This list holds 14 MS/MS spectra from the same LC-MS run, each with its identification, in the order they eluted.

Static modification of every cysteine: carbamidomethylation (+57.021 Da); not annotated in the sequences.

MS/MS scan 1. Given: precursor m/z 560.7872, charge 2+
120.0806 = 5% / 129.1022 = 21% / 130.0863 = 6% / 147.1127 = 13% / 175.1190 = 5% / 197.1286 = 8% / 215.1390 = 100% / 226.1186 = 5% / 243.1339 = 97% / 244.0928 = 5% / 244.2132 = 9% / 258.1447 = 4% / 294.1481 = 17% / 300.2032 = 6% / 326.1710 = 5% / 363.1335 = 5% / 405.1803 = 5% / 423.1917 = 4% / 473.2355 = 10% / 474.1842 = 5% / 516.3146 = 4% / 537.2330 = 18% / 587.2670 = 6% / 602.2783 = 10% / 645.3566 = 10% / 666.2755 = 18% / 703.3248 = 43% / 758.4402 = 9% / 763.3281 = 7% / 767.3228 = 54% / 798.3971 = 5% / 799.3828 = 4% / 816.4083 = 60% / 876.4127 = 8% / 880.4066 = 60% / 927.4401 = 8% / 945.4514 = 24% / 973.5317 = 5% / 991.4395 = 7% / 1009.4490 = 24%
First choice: M(ox)SQIEQLQK (highly likely)
Molecular formula: C46H81N13O17S | Protein match: EH domain-containing protein (EHI_010300, C4LYS7) | Taxon: Entamoeba histolytica
Assignments: 129.1022 y1-H2O; 130.0863 y1-NH3; 147.1127 y1; 258.1447 y2-NH3; 363.1335 b3; 516.3146 y4; 645.3566 y5; 758.4402 y6; 973.5317 y8
Another precursor seems to contribute: IEITENEM(ox)K/2 at m/z 561.77, with 243.1339 b2; 294.1481 y2; 423.1917 y3; 537.2330 y4; 666.2755 y5; 767.3228 y6; 880.4066 y7; 1009.4490 y8

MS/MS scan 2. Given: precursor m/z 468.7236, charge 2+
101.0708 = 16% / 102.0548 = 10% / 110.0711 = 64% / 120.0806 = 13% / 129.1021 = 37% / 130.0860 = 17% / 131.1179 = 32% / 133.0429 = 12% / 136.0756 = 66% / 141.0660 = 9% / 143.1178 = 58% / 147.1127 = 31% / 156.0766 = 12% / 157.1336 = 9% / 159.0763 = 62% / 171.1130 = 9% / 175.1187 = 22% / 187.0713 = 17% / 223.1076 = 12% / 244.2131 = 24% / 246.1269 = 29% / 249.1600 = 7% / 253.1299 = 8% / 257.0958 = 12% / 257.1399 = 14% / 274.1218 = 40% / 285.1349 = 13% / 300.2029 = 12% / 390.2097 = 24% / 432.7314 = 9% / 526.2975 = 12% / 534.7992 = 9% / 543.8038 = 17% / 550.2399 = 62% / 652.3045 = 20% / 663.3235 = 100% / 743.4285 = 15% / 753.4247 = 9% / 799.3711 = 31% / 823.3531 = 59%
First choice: ICLCGTGR (almost certain)
Molecular formula: C36H65N13O12S2 | Protein match: Oxidoreductase, putative (EHI_125740, C4LVW1) | Taxon: Entamoeba histolytica
Assignments: 133.0429 imm(C(cam)); 175.1187 y1; 246.1269 a2; 274.1218 b2; 390.2097 y4; 550.2399 y5; 663.3235 y6; 823.3531 y7

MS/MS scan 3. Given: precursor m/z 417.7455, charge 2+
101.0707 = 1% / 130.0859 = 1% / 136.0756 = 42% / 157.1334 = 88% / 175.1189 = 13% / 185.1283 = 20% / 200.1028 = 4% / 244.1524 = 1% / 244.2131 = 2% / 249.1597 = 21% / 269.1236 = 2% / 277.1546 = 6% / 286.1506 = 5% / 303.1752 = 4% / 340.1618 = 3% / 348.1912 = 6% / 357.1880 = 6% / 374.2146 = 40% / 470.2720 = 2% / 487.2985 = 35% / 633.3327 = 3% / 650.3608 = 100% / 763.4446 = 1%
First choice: AIYIAQR (almost certain)
Molecular formula: C38H63N11O10 | Protein match: Unconventional myosin IB (EHI_110810, C4LUC7) | Taxon: Entamoeba histolytica
Assignments: 101.0707 imm(Q); 136.0756 imm(Y); 157.1334 a2; 175.1189 y1; 185.1283 b2; 200.1028 AQ internal; 244.1524 y4++; 249.1597 IY-CO internal; 277.1546 IY internal; 286.1506 y2-NH3; 303.1752 y2; 348.1912 b3; 357.1880 y3-NH3; 374.2146 y3; 470.2720 y4-NH3; 487.2985 y4; 633.3327 y5-NH3; 650.3608 y5; 763.4446 y6

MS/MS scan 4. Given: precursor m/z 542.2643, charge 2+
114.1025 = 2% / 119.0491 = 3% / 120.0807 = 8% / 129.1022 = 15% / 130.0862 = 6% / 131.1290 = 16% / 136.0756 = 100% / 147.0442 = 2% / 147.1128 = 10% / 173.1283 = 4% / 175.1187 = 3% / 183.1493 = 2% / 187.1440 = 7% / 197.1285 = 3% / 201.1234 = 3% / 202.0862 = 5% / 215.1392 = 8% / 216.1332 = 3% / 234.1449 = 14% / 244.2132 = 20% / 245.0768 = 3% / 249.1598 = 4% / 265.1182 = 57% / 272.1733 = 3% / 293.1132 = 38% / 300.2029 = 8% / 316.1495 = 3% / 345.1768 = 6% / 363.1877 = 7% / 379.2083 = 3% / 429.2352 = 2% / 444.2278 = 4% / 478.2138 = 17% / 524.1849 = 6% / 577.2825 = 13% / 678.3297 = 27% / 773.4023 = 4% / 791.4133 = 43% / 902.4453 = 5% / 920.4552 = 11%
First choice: YELTVDESK (almost certain)
Molecular formula: C47H74N10O19
Assignments: 129.1022 y1-H2O; 130.0862 y1-NH3; 136.0756 imm(Y); 147.1128 y1; 173.1283 TV-CO internal; 187.1440 LT-CO internal; 197.1285 LT-H2O internal; 201.1234 TV internal; 215.1392 LT internal; 216.1332 y2-H2O; 234.1449 y2; 245.0768 DE internal; 265.1182 a2; 293.1132 b2; 316.1495 TVD internal; 345.1768 y3-H2O; 363.1877 y3; 429.2352 LTVD internal; 478.2138 y4; 577.2825 y5; 678.3297 y6; 773.4023 y7-H2O; 791.4133 y7; 902.4453 y8-H2O; 920.4552 y8

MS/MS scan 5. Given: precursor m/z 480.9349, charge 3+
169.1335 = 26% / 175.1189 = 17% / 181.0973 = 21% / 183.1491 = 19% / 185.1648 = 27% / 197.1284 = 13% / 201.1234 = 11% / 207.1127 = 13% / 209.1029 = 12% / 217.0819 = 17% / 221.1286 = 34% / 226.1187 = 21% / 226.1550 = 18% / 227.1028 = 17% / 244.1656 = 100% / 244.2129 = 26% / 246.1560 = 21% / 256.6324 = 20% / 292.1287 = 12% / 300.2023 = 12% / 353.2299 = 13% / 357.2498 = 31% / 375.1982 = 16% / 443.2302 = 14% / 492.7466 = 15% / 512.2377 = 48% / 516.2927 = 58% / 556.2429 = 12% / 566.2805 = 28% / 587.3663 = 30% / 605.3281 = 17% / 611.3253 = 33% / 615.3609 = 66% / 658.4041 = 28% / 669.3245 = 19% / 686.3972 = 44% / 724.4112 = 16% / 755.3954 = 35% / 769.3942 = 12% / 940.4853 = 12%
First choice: RPVYVAPEGLDPK (highly likely)
Molecular formula: C66H105N17O19 | Protein match: Calponin homology domain protein, putative (EHI_199000, C4LWU6) | Taxon: Entamoeba histolytica
Assignments: 226.1550 y2-H2O; 244.1656 y2; 353.2299 b3; 512.2377 PEGLD internal; 516.2927 b4; 587.3663 a5; 615.3609 b5; 658.4041 a6; 686.3972 b6; 755.3954 y7
Another precursor seems to contribute: TFKPQYSESEIVHEAR/4 at m/z 480.99, with 175.1189 y1; 246.1560 y2; 375.1982 y3; 611.3253 y5; 724.4112 y6; 940.4853 y8

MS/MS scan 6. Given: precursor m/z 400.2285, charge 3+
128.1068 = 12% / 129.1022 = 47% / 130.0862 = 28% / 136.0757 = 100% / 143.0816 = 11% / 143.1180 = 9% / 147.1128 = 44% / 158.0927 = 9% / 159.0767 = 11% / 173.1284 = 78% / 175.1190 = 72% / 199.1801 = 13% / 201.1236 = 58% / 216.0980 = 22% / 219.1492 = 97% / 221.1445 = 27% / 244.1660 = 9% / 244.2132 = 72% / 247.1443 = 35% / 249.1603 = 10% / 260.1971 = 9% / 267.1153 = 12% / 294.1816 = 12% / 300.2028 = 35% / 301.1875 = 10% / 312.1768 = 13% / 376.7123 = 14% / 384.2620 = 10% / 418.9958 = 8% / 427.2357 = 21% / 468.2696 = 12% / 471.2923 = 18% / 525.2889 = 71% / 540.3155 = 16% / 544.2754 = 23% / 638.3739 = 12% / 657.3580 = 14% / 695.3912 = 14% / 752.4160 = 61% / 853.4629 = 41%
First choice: VFVTGGLGGVHR (almost certain)
Molecular formula: C54H87N17O14 | Protein match: Carbohydrate kinase PfkB domain-containing protein (EHI_149860, C4M9D1) | Taxon: Entamoeba histolytica
Assignments: 158.0927 y1-NH3; 175.1190 y1; 216.0980 TGG internal; 219.1492 a2; 247.1443 b2; 312.1768 y2; 376.7123 y8++; 427.2357 y9++; 468.2696 y4; 525.2889 y5; 638.3739 y6; 695.3912 y7; 752.4160 y8; 853.4629 y9

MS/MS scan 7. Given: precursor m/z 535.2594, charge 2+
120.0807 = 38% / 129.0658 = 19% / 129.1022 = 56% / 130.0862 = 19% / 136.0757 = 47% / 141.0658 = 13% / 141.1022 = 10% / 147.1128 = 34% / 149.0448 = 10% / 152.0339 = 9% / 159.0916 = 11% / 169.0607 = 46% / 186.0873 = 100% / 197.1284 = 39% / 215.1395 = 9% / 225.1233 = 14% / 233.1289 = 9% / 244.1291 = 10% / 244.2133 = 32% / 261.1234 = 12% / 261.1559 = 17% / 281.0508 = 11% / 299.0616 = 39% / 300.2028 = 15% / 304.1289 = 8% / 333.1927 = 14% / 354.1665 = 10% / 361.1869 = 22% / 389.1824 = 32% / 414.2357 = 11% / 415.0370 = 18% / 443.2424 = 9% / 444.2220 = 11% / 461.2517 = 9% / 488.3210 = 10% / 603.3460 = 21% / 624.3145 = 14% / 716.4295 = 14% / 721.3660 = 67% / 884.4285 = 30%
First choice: GQYPYQWK (almost certain)
Molecular formula: C52H68N12O13 | Protein match: Adhesin 112 (EhADH112) (EHI_181220, A0A8U0WNY2) | Taxon: Entamoeba histolytica
Assignments: 129.1022 y1-H2O; 130.0862 y1-NH3; 136.0757 imm(Y); 147.1128 y1; 159.0916 imm(W); 169.0607 b2-NH3; 186.0873 b2; 233.1289 YP-CO internal; 261.1234 YP internal; 333.1927 y2; 361.1869 y5++; 389.1824 QYP internal; 443.2424 y3-H2O; 444.2220 y3-NH3; 461.2517 y3; 624.3145 y4; 721.3660 y5; 884.4285 y6

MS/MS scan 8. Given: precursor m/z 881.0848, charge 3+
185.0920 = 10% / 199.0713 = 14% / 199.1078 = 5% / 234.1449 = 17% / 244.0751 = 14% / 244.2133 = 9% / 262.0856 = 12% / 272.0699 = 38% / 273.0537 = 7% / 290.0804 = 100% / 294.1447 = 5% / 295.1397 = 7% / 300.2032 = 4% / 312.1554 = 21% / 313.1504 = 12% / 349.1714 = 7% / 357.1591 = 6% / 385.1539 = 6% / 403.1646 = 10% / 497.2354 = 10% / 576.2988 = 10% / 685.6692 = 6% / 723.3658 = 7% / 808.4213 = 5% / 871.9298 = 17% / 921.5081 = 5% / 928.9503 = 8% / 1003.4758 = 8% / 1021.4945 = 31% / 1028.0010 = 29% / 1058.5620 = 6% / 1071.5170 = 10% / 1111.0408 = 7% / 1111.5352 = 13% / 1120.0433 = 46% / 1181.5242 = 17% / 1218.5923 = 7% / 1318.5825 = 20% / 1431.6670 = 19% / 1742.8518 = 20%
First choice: ECIPSPTNPTILHCPSNFGGLDSK (almost certain)
Molecular formula: C113H177N31O38S2 | Protein match: Phospholipase B-like (EHI_114320, C4M8M7) | Taxon: Entamoeba histolytica
Assignments: 185.0920 PS internal; 199.1078 PT internal; 234.1449 y2; 262.0856 a2; 272.0699 b2-H2O; 290.0804 b2; 295.1397 PTN-H2O internal; 313.1504 PTN internal; 349.1714 y3; 385.1539 b3-H2O; 403.1646 b3; 497.2354 PSPTN internal; 576.2988 y6; 723.3658 y7; 871.9298 y16++; 928.9503 y17++; 1003.4758 y10-H2O; 1021.4945 y10; 1028.0010 y19++; 1071.5170 y20++; 1111.0408 y21-H2O++; 1111.5352 y21-NH3++; 1120.0433 y21++; 1181.5242 y11; 1318.5825 y12; 1431.6670 y13; 1742.8518 y16

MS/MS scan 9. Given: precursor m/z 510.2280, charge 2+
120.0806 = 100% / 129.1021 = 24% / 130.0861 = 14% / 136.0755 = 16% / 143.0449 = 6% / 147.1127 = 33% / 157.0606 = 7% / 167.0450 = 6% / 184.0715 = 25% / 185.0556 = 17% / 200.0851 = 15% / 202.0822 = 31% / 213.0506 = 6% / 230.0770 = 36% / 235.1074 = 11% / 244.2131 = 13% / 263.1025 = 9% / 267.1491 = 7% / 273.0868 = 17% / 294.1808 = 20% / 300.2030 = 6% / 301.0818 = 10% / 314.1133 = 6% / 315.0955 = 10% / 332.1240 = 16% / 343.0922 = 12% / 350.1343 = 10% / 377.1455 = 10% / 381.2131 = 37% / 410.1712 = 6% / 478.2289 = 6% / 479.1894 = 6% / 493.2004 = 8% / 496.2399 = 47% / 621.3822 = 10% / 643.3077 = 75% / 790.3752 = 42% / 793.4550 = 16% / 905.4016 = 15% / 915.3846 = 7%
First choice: NDFFDSFK (almost certain)
Molecular formula: C48H62N10O15 | Protein match: PCI domain containing protein (EHI_174890, C4LZL4) | Taxon: Entamoeba histolytica
Assignments: 120.0806 imm(F); 129.1021 y1-H2O; 130.0861 y1-NH3; 147.1127 y1; 202.0822 a2; 213.0506 b2-NH3; 230.0770 b2; 235.1074 SF internal; 263.1025 DF internal; 294.1808 y2; 332.1240 FDS-H2O internal; 350.1343 FDS internal; 377.1455 b3; 381.2131 y3; 410.1712 DFF internal; 478.2289 y4-H2O; 496.2399 y4; 643.3077 y5; 790.3752 y6; 905.4016 y7

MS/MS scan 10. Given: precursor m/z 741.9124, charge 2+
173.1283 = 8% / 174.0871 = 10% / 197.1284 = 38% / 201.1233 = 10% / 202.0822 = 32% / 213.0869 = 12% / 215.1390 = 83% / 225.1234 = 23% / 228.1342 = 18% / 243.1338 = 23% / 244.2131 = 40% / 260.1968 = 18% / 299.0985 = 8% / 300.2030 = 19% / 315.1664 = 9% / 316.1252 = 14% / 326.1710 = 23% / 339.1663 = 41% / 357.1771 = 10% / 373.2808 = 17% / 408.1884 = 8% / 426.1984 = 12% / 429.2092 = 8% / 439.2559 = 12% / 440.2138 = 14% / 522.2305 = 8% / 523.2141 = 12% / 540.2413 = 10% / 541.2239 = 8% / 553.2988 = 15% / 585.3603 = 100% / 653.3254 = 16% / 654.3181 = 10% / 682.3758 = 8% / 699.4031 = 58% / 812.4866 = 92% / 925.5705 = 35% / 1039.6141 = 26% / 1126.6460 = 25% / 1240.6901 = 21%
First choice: ELNSNILNPDLLK (almost certain)
Molecular formula: C65H111N17O22 | Protein match: Diaphanous protein, homolog 2, putative (EHI_197550, C4LVH1) | Taxon: Entamoeba histolytica
Assignments: 174.0871 NS-CO internal; 202.0822 NS internal; 213.0869 PD internal; 215.1390 a2; 225.1234 b2-H2O; 228.1342 LN internal; 243.1338 b2; 260.1968 y2; 315.1664 LNS internal; 316.1252 NSN internal; 326.1710 PDL internal; 339.1663 b3-H2O; 357.1771 b3; 373.2808 y3; 426.1984 b4-H2O; 429.2092 LNSN internal; 439.2559 PDLL internal; 440.2138 LNPD internal; 540.2413 b5-H2O; 541.2239 b5-NH3; 585.3603 y5; 653.3254 b6-H2O; 682.3758 y6-NH3; 699.4031 y6; 812.4866 y7; 925.5705 y8; 1039.6141 y9; 1126.6460 y10; 1240.6901 y11

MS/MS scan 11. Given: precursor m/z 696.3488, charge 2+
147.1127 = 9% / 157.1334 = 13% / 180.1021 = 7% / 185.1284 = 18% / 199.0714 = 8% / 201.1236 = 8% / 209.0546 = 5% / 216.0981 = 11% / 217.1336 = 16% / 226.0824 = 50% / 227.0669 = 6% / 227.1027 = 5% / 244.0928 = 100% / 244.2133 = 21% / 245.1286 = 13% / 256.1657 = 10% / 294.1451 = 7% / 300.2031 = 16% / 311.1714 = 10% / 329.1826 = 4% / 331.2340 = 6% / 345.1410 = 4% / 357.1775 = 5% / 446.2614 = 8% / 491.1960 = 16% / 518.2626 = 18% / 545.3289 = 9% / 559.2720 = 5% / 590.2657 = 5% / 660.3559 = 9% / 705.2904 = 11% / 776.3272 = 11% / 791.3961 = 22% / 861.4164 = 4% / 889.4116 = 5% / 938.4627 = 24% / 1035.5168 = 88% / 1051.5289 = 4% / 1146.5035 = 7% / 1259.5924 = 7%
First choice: ENIPFMDVDALK (almost certain)
Molecular formula: C62H98N14O20S | Protein match: Large ribosomal subunit protein uL1 (RPL10A, O15613) | Taxon: Entamoeba histolytica
Assignments: 147.1127 y1; 216.0981 a2; 217.1336 PF-CO internal; 226.0824 b2-H2O; 227.0669 b2-NH3; 244.0928 b2; 245.1286 PF internal; 329.1826 a3; 331.2340 y3; 357.1775 b3; 446.2614 y4; 491.1960 PFMD internal; 518.2626 y9++; 545.3289 y5; 590.2657 PFMDV internal; 660.3559 y6; 705.2904 PFMDVD internal; 791.3961 y7; 938.4627 y8; 1035.5168 y9
Another precursor seems to contribute: IAALSGAEILSTFDHPDEAK/3 at m/z 695.69, with 185.1284 b2; 256.1657 b3; 559.2720 y5; 1146.5035 y10; 1259.5924 y11

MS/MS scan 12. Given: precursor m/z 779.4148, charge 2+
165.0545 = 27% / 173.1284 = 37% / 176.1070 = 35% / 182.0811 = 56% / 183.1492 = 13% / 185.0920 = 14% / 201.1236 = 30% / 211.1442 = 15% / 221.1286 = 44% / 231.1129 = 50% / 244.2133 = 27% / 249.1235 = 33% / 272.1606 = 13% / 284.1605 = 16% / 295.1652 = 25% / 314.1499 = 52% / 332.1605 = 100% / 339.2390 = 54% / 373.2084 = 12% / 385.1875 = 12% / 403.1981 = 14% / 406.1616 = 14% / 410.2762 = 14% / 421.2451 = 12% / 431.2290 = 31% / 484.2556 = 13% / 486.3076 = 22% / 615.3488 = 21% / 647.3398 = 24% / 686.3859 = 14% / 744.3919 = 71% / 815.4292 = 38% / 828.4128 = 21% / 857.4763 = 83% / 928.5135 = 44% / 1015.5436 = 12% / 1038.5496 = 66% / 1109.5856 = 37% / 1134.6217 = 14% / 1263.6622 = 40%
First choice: FTTVAPLKFEELY (almost certain)
Molecular formula: C76H112N14O21
Assignments: 173.1284 TV-CO internal; 182.0811 y1; 183.1492 PL-CO internal; 201.1236 TV internal; 211.1442 PL internal; 221.1286 a2; 231.1129 b2-H2O; 249.1235 b2; 272.1606 TVA internal; 295.1652 y2; 332.1605 b3-H2O; 339.2390 PLK internal; 373.2084 TTVA internal; 406.1616 FEE internal; 410.2762 APLK internal; 421.2451 b8-NH3++; 431.2290 b4-H2O; 486.3076 PLKF internal; 615.3488 PLKFE internal; 744.3919 PLKFEE internal; 828.4128 y6; 1038.5496 y8; 1109.5856 y9; 1134.6217 b10; 1263.6622 b11

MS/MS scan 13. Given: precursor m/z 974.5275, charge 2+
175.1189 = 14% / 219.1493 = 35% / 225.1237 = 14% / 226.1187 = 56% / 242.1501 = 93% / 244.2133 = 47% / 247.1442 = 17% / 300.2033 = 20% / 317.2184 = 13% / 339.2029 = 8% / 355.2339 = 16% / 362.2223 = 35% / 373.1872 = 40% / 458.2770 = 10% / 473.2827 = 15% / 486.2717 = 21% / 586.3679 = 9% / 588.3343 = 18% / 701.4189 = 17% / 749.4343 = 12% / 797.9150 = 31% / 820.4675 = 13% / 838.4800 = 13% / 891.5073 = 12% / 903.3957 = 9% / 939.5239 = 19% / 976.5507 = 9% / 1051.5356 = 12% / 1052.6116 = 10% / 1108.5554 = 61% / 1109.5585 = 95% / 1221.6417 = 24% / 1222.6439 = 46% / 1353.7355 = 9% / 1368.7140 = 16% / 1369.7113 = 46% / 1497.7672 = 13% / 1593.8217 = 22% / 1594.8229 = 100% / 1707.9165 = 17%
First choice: IQLPQFIGCAAYLGQIR (almost certain)
Molecular formula: C89H142N24O23S | Protein match: Grainin, putative (EHI_120360, B1N4A1) | Taxon: Entamoeba histolytica
Assignments: 175.1189 y1; 225.1237 b2-NH3; 242.1501 b2; 339.2029 QLP internal; 355.2339 b3; 373.1872 PQF internal; 473.2827 y4; 486.2717 LPQF internal; 586.3679 y5; 749.4343 y6; 820.4675 y7; 891.5073 y8; 1051.5356 y9; 1108.5554 y10; 1221.6417 y11; 1368.7140 y12; 1593.8217 y14

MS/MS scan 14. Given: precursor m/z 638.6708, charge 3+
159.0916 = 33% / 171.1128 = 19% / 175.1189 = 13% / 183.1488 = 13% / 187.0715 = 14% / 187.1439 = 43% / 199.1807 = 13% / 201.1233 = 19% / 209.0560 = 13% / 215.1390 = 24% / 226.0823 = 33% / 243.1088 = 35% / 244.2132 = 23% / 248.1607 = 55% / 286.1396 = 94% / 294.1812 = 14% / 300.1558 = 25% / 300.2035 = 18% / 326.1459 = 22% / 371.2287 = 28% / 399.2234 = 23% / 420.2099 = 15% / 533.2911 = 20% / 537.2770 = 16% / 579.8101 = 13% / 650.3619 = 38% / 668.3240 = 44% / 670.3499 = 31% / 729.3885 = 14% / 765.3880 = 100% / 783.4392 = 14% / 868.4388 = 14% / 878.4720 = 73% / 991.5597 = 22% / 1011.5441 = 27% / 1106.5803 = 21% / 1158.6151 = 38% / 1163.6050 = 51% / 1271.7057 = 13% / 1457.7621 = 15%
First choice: NQTLGEIFDLLHLGDTK (almost certain)
Molecular formula: C85H136N22O28 | Protein match: Uncharacterized protein (EHI_068740, C4LU64) | Taxon: Entamoeba histolytica
Assignments: 226.0823 b2-NH3; 243.1088 b2; 248.1607 y2; 286.1396 LGD internal; 300.1558 LGE internal; 326.1459 b3-H2O; 420.2099 y4; 533.2911 y5; 579.8101 y10++; 670.3499 y6; 729.3885 y13++; 783.4392 y7; 1011.5441 y9; 1158.6151 y10; 1271.7057 y11; 1457.7621 y13

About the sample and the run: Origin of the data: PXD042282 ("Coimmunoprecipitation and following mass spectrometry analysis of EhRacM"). Sample: Entamoeba histolytica HM-1:IMSS. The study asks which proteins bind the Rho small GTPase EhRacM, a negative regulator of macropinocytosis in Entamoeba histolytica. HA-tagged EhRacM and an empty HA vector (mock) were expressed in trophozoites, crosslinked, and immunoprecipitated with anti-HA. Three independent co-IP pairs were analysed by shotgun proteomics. Recorded for this sample: strain: HM-1:IMSS; material: trophozoites; genotype: empty vector (pEhEx-HA mock); treatment: DSP crosslinking; medium: BIS medium; extract: anti-HA co-immunoprecipitation eluate. Proteolysis was carried out with trypsin. Source instrument: Orbitrap Fusion Lumos.